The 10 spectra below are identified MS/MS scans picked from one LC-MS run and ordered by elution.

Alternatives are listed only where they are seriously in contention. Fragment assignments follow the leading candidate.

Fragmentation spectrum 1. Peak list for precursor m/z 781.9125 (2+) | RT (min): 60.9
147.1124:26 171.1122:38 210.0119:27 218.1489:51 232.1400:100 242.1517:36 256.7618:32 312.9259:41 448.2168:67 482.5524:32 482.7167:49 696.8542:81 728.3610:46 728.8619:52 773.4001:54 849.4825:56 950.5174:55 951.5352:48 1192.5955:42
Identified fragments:
- y(1), 147.1124
- b(2), 171.1122
- y(2), 218.1489
- b(3), 242.1517
- int. GKFD, 448.2168
- y(14) 2+, 696.8542
- p-NH3 2+, 773.4001
- y(8), 849.4825
- y(9), 950.5174
Match: VAAENGATAGKFDLAK
Reliability: 90%
Mods: none

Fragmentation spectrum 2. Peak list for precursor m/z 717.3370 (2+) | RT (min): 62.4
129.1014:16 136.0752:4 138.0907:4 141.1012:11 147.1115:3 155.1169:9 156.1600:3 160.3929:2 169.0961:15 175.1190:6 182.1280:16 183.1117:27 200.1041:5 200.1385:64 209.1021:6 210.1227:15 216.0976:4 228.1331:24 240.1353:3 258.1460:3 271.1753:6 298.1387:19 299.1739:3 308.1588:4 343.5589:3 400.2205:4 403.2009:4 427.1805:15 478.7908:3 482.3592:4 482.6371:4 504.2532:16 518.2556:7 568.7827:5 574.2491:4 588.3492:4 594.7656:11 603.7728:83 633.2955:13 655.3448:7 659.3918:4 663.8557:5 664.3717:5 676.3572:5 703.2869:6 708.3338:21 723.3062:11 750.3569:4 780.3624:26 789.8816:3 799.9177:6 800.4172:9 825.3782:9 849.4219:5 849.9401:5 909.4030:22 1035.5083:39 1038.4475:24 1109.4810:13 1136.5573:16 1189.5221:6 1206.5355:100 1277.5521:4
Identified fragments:
- int. PA-CO, 141.1012
- int. PA, 169.0961
- y(1), 175.1190
- a(2), 200.1385
- b(2)-H2O, 210.1227
- int. TN, 216.0976
- b(2), 228.1331
- int. PAE, 298.1387
- b(3)-NH3, 308.1588
- y(3), 403.2009
- int. PAEE, 427.1805
- y(4), 504.2532
- int. PAEEF, 574.2491
- y(10)-H2O 2+, 594.7656
- y(10) 2+, 603.7728
- y(5), 633.2955
- p-H2O 2+, 708.3338
- y(6), 780.3624
- y(7), 909.4030
- y(8), 1038.4475
- y(9), 1109.4810
- y(10)-NH3, 1189.5221
- y(10), 1206.5355
Match: QVPAEEFETNNR
Reliability: 99%
Mods: none

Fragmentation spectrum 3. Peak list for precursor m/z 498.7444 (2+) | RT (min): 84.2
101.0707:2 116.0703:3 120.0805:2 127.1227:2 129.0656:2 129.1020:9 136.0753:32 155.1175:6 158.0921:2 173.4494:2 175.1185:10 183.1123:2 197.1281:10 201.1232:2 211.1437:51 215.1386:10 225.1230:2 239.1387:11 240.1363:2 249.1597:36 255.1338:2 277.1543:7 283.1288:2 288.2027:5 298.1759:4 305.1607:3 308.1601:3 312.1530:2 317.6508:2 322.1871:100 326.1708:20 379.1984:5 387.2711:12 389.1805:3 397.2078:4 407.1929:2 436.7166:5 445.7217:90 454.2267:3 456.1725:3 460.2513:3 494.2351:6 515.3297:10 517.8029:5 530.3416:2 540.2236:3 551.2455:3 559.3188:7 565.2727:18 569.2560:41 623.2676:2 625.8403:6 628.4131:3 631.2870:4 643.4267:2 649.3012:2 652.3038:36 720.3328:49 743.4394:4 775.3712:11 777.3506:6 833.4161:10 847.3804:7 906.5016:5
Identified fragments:
- immonium Y, 136.0753
- a(2), 249.1597
- b(2), 277.1543
- y(4), 460.2513
- y(5), 559.3188
- y(6), 720.3328
- y(7), 833.4161
Match: YLC[+58.0055]VRVDA
Reliability: 90%
Probably co-isolated: EISEKYDLQVLR (3+, m/z 498.27): y(1) 175.1185, y(2) 288.2027, y(3) 387.2711, y(4) 515.3297, y(5) 628.4131, y(6) 743.4394, y(7) 906.5016

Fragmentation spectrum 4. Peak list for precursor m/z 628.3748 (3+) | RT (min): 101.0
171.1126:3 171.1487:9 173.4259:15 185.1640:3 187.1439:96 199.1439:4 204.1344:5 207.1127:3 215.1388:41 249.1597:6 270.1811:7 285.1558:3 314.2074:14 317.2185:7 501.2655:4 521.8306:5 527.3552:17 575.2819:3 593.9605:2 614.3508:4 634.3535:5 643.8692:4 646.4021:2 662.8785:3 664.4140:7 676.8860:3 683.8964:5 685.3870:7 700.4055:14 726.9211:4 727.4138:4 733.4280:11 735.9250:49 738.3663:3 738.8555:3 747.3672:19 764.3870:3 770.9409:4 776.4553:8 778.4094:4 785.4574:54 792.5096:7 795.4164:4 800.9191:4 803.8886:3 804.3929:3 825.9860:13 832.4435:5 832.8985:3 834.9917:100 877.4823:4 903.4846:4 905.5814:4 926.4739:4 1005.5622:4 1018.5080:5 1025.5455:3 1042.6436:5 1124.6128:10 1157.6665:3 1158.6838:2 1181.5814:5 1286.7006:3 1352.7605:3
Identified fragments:
- int. VA, 171.1126
- int. VV-CO, 171.1487
- a(2), 187.1439
- int. VV, 199.1439
- y(2), 204.1344
- b(2), 215.1388
- int. VVA, 270.1811
- b(3), 314.2074
- y(3), 317.2185
- y(9) 2+, 521.8306
- y(5), 527.3552
- y(11) 2+, 643.8692
- y(6), 664.4140
- y(12) 2+, 700.4055
- y(13)-H2O 2+, 726.9211
- b(13) 2+, 727.4138
- y(13) 2+, 735.9250
- y(14)-H2O 2+, 776.4553
- y(14) 2+, 785.4574
- y(7), 792.5096
- y(15)-H2O 2+, 825.9860
- y(15) 2+, 834.9917
- y(9), 1042.6436
- y(10), 1157.6665
Match: TIVVAIEDHIKHPLIGK
Reliability: 99%
Mods: none

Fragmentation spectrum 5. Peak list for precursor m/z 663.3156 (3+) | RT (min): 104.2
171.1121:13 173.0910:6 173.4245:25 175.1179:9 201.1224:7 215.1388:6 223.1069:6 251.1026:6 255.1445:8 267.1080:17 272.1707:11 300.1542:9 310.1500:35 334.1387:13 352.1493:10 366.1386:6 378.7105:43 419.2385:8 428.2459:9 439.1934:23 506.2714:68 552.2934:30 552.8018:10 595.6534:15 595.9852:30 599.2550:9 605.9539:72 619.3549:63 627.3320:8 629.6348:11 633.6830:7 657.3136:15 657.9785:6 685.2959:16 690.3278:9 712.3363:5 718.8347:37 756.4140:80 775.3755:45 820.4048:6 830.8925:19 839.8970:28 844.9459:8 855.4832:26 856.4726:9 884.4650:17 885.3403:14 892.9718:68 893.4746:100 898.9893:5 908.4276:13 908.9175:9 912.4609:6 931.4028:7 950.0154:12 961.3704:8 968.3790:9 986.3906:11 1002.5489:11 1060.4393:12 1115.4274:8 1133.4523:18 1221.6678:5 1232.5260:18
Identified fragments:
- int. LG, 171.1121
- b(2), 173.0910
- y(1), 175.1179
- int. IS, 201.1224
- y(2)-NH3, 255.1445
- int. HE, 267.1080
- y(2), 272.1707
- int. ELG, 300.1542
- b(3), 310.1500
- y(6) 2+, 378.7105
- y(3), 419.2385
- y(7) 2+, 428.2459
- b(4), 439.1934
- y(4), 506.2714
- y(15) 3+, 605.9539
- y(5), 619.3549
- y(16) 3+, 629.6348
- p-H2O 3+, 657.3136
- b(12) 2+, 685.2959
- y(11) 2+, 690.3278
- y(12) 2+, 718.8347
- y(6), 756.4140
- y(13) 2+, 775.3755
- y(14)-H2O 2+, 830.8925
- y(14) 2+, 839.8970
- y(7), 855.4832
- b(8), 885.3403
- y(15) 2+, 908.4276
- b(9)-H2O, 968.3790
- b(9), 986.3906
- y(8), 1002.5489
- b(10), 1133.4523
- b(11), 1232.5260
Match: TAHELGC[+58.0055]DTFVHISFPR
Reliability: 90%

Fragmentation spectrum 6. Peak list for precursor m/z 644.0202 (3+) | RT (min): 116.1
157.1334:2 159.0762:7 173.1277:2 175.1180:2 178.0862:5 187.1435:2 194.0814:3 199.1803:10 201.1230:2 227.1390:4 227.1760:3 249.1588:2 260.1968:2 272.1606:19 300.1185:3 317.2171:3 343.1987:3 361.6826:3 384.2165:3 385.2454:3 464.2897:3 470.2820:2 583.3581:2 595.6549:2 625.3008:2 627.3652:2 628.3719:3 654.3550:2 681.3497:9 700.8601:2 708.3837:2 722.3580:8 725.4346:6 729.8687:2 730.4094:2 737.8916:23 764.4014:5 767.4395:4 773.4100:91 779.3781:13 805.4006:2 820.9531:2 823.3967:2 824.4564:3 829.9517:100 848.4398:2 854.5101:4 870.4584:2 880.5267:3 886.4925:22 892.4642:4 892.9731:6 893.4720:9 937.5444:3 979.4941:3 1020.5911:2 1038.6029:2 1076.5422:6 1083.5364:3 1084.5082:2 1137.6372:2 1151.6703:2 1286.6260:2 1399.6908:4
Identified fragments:
- b(2), 159.0762
- int. SL-CO, 173.1277
- int. II-CO, 199.1803
- int. SL, 201.1230
- int. II, 227.1760
- y(2), 260.1968
- b(3), 272.1606
- y(3), 317.2171
- y(6) 2+, 361.6826
- b(4), 385.2454
- y(4), 464.2897
- y(5), 625.3008
- y(12) 2+, 681.3497
- y(6), 722.3580
- y(13) 2+, 737.8916
- y(14)-H2O 2+, 764.4014
- y(14) 2+, 773.4100
- y(7), 779.3781
- y(15)-H2O 2+, 820.9531
- y(15) 2+, 829.9517
- b(8), 854.5101
- y(16) 2+, 886.4925
- y(8), 892.4642
- y(9), 979.4941
- b(10)-H2O, 1020.5911
- b(10), 1038.6029
- y(10), 1076.5422
- b(11), 1151.6703
Match: SAIIALREPSLGPC[+58.0055]FGIK
Reliability: 90%

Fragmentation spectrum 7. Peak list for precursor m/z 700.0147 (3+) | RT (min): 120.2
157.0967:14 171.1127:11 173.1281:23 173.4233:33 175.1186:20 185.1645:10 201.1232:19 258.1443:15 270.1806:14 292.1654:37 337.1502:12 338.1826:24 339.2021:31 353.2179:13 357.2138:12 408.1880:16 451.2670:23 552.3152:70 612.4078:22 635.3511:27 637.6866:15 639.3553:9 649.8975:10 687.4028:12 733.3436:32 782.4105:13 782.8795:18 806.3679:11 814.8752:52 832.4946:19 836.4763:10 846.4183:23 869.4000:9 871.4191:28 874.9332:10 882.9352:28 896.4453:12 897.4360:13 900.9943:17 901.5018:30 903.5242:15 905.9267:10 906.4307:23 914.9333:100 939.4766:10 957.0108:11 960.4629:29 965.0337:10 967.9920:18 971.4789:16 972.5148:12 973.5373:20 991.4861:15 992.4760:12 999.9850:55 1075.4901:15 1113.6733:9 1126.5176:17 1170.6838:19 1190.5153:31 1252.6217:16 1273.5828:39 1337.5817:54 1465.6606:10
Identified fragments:
- b(2), 157.0967
- int. GI, 171.1127
- int. IS-CO, 173.1281
- y(1), 175.1186
- int. IS, 201.1232
- int. GIS, 258.1443
- b(3), 270.1806
- int. YK, 292.1654
- y(2), 338.1826
- b(4)-H2O, 339.2021
- b(4), 357.2138
- y(3), 451.2670
- y(4), 552.3152
- y(5)-CH4SO, 635.3511
- y(11) 2+, 733.3436
- y(12)-CH4SO 2+, 782.8795
- y(12)-NH3 2+, 806.3679
- y(12) 2+, 814.8752
- y(6), 846.4183
- y(13) 2+, 871.4191
- y(14)-CH4SO 2+, 882.9352
- y(14)-H2O 2+, 905.9267
- y(14) 2+, 914.9333
- y(15)-CH4SO 2+, 939.4766
- y(7), 960.4629
- y(16)-CH4SO 2+, 967.9920
- y(15) 2+, 971.4789
- y(16) 2+, 999.9850
- y(8), 1075.4901
- y(9)-CH4SO, 1126.5176
- y(9), 1190.5153
- b(11), 1252.6217
- y(10)-CH4SO, 1273.5828
- y(10), 1337.5817
Match: VGISIYKFDDNFM(ox)TLYR
Reliability: 99%
Mods: oxidation on M13

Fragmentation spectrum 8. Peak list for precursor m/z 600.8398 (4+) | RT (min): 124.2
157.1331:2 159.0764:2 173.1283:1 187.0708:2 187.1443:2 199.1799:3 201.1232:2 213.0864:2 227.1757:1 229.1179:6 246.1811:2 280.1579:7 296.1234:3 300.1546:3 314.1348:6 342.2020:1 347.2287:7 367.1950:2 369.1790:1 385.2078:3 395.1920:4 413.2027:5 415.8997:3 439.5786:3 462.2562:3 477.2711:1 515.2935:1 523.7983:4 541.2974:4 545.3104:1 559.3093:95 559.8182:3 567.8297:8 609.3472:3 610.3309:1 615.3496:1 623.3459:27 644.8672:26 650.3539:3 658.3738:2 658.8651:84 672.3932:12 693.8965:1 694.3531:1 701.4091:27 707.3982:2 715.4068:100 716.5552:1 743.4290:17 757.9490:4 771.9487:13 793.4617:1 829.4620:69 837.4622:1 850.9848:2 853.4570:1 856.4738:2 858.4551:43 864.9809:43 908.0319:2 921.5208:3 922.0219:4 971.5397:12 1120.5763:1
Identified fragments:
- int. DA-CO, 159.0764
- int. TV-CO, 173.1283
- int. DA, 187.0708
- int. LI-CO, 199.1799
- int. TV, 201.1232
- int. PD, 213.0864
- int. LI, 227.1757
- int. ID, 229.1179
- y(2), 246.1811
- y(5) 2+, 280.1579
- int. PDT-H2O, 296.1234
- int. IDA, 300.1546
- int. PDT, 314.1348
- int. LID, 342.2020
- y(3), 347.2287
- int. PDTV, 413.2027
- b(10) 3+, 415.8997
- b(11) 3+, 439.5786
- y(4), 462.2562
- b(12) 3+, 477.2711
- b(4)-NH3, 515.2935
- b(8) 2+, 523.7983
- y(5)-H2O, 541.2974
- y(5), 559.3093
- b(10) 2+, 623.3459
- b(11)-NH3 2+, 650.3539
- b(11) 2+, 658.8651
- y(6), 672.3932
- b(12) 2+, 715.4068
- y(7), 743.4290
- b(13) 2+, 771.9487
- b(14) 2+, 829.4620
- b(15)-NH3 2+, 856.4738
- y(8), 858.4551
- b(15) 2+, 864.9809
- b(16) 2+, 921.5208
- b(16) 2+ isotope, 922.0219
- y(9), 971.5397
Match: VRLYRPFNAQALIDAIPDTVK
Reliability: 99%
Mods: none | From protein: Pyruvate:ferredoxin (Flavodoxin) oxidoreductase (nifJ, A0ABV1D9L2) | Residues: 302-322

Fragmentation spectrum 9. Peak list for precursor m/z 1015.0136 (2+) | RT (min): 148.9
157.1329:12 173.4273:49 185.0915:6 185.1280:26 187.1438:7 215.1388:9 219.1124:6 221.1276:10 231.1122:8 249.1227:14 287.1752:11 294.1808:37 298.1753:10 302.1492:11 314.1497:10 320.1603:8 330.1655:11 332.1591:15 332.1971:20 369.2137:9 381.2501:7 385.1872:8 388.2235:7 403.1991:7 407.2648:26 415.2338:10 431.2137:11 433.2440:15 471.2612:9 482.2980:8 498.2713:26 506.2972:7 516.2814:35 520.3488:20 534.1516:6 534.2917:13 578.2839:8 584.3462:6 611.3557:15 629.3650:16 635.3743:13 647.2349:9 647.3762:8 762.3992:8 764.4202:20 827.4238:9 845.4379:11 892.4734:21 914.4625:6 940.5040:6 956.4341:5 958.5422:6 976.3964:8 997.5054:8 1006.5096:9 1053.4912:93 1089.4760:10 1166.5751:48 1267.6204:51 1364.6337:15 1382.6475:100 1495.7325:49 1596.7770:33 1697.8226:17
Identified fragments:
- a(2), 157.1329
- b(2), 185.1280
- int. TL-CO, 187.1438
- int. TL, 215.1388
- int. AF, 219.1124
- int. FT-CO, 221.1276
- int. FT-H2O, 231.1122
- int. FT, 249.1227
- y(2), 294.1808
- int. AFT-H2O, 302.1492
- int. AFT, 320.1603
- int. TLD, 330.1655
- b(3), 332.1971
- y(3), 407.2648
- b(4)-H2O, 415.2338
- int. TTLD, 431.2137
- b(4), 433.2440
- a(5), 506.2972
- b(5)-H2O, 516.2814
- y(4), 520.3488
- int. C[+58.0055]QED, 534.1516
- b(5), 534.2917
- b(6)-H2O, 629.3650
- y(5), 635.3743
- b(6), 647.3762
- b(7), 762.3992
- y(6), 764.4202
- b(8)-H2O, 845.4379
- y(7), 892.4734
- y(8), 1053.4912
- y(9), 1166.5751
- y(10), 1267.6204
- y(11)-H2O, 1364.6337
- y(11), 1382.6475
- y(12), 1495.7325
- y(13), 1596.7770
- y(14), 1697.8226
Match: LAFTTLDTLC[+58.0055]QEDLLFK
Reliability: 90%
From protein: ABC transporter substrate-binding protein (WMQ36_00060, A0ABV1CZ05) | Residues: 264-280

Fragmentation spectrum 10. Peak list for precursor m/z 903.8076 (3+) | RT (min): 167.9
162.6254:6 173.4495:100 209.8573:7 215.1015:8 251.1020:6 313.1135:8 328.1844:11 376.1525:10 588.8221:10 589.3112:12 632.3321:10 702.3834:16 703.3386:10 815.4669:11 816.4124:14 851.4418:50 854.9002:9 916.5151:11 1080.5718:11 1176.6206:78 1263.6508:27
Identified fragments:
- b(2), 215.1015
- int. YS, 251.1020
- b(3), 328.1844
- int. IM(ox)D, 376.1525
- y(10) 2+, 588.8221
- y(11) 2+, 632.3321
- y(6), 702.3834
- b(6), 703.3386
- y(7), 815.4669
- b(7), 816.4124
- y(8), 916.5151
- y(10), 1176.6206
- y(11), 1263.6508
Match: DVIIM(ox)DLPGIYSLSPYTLEEVVAR
Reliability: 90%
Mods: oxidation on M5

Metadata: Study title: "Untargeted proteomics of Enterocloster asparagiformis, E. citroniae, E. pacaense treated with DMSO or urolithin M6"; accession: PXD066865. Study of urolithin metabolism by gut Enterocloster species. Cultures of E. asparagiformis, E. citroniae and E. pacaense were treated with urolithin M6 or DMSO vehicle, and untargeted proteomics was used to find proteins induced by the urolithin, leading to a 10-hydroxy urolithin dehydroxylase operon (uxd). Conditions of this sample: material: cell lysate; treatment: vehicle (DMSO); time: 4 h. Proteolysis: trypsin. Acquisition was done on Orbitrap Fusion.